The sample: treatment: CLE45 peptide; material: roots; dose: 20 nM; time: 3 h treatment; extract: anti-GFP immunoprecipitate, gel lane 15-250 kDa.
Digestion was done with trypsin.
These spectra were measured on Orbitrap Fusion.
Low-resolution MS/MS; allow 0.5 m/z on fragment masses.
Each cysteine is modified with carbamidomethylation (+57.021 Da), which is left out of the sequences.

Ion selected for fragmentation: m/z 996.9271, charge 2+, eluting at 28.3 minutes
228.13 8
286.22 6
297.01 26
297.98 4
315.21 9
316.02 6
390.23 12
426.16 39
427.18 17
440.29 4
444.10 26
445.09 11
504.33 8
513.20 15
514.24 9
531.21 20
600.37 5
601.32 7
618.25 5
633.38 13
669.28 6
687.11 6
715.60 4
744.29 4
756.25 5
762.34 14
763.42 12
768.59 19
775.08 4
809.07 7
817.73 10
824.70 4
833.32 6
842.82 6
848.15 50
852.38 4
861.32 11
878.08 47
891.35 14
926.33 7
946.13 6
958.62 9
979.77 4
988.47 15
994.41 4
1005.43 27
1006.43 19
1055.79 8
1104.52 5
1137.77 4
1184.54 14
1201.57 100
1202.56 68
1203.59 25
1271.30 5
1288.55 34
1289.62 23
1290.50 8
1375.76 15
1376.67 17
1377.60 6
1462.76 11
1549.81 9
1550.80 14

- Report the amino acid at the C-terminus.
  R, that is, arginine.

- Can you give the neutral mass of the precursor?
  Evaluating 2 × (m/z − 1.00728) gives 1991.840 Da.

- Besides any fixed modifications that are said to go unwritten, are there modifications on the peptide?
  Yes. What should be reported: acetylation on the N-terminus.

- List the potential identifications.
  [+42.0106]-ANSESSSSPVNEEENSQR
ID confidence: 0.99

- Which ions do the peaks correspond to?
  * 1201.57 = y10
* 1202.56 = y10 M+1
* 426.16 = b4-H2O
* 1288.55 = y11
* 1005.43 = y8
* 297.01 = b3-H2O
* 444.10 = b4
* 1289.62 = y11 M+1
* 531.21 = b5
* 1006.43 = y8 M+1
* 988.47 = b10
* 513.20 = b5-H2O
* 1375.76 = y12
* 1184.54 = y10-NH3
* 762.34 = y6
* 891.35 = y7
* 633.38 = y5
* 390.23 = y3
* 1462.76 = y13
* 861.32 = a9
* 315.21 = b3
* 1549.81 = y14
* 228.13 = b2
* 504.33 = y4
* 286.22 = y2-NH3
* 618.25 = b6
* 1104.52 = y9
* 600.37 = b6-H2O
* 744.29 = y6-H2O

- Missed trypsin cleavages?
  No missed cleavages.

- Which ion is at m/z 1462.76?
  Peak at m/z 1462.76, assigned y13: the last 13 residues (SSSPVNEEENSQR), charge 1+.

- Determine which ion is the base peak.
  The ion at m/z 1201.57 is y10, corresponding to the last 10 residues (PVNEEENSQR), charge 1+.

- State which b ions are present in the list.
  b2, b3, b4, b5, b6 and b10.